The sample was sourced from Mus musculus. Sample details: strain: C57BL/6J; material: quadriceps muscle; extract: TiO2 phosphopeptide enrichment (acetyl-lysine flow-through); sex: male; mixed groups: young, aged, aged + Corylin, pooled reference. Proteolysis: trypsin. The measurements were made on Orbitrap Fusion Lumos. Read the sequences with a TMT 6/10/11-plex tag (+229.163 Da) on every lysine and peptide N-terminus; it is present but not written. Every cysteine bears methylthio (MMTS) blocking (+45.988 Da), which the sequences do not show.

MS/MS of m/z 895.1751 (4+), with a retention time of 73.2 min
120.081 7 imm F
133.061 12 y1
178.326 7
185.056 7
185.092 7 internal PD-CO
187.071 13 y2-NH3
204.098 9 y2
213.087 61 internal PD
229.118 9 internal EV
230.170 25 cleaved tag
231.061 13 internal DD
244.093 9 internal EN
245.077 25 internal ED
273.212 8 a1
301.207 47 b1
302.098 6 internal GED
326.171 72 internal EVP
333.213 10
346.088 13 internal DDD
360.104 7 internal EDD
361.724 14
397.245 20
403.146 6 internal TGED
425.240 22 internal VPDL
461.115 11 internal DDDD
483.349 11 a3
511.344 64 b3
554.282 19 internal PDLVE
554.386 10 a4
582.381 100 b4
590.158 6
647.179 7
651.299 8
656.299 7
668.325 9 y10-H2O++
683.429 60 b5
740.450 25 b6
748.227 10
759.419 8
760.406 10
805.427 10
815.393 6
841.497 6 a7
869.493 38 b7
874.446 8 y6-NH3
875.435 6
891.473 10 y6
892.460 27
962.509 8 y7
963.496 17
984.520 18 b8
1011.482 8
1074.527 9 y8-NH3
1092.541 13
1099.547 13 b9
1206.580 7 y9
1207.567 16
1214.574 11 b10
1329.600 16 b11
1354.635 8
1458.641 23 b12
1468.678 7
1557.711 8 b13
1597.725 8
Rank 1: APLATGEDDDDEVPDLVENFDEASKNEAN
Certainty: 99%
Modifications: only the fixed ones; Formula: C145[13C]8H235N35[15N]2O61; Theoretical neutral mass: 3576.6633 Da; Error: +2.2 ppm; Share of listed intensity explained: 78%; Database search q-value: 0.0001; Protein match: Transcription factor BTF3 (Btf3, Q64152); Precursor neutral mass: 3576.671 Da; Residues the ladder does not order: P2-L3, P14-F20, D21-E22, S24-E27